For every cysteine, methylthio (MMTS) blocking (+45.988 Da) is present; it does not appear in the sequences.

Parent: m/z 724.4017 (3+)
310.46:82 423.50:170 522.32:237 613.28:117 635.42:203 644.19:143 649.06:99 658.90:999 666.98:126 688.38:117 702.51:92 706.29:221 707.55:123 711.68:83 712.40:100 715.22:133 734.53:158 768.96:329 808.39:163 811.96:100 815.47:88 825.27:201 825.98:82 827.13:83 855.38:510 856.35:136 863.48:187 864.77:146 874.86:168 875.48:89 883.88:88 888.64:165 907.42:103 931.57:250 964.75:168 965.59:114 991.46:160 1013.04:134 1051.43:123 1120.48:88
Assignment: IEAELGLEPVEQEVIVLYK
Match probability: 99%
Formula: C100H163N21O32
Theoretical neutral mass: 2170.1773 Da
Explained intensity: 61%
Source protein: Large ribosomal subunit protein bL32m (BEMITA_LOCUS8337, A0A9P0ADL6)
Observed mass: 2170.183 Da
Order not shown by the fragments: I1-L5, L7-E8, P9-V10
Annotation:
y_11^2+ 658.90
b_8 855.38
b_14^2+ 768.96
b_17^2+ 931.57
y_4 522.32
y_5 635.42
b_15^2+ 825.27
y_7 863.48
b_16^2+ 874.86
y_14^2+ 808.39
y_8 991.46
y_6 734.53
b_8 isotope 856.35
b_18^2+ 1013.04
b_10 1051.43
b_6 613.28
y_9 1120.48

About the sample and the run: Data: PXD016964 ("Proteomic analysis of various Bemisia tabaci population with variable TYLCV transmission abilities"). Organism of origin: Bemisia tabaci. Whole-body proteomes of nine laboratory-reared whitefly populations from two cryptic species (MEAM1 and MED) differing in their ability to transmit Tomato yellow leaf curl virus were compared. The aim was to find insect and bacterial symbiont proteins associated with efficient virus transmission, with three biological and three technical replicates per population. The sample: material: whole adult insects; medium: cotton seedlings. The peptides result from digestion with trypsin. Analysis was carried out on LTQ Orbitrap Velos. Fragment masses are of low resolution, good to about 0.5 m/z.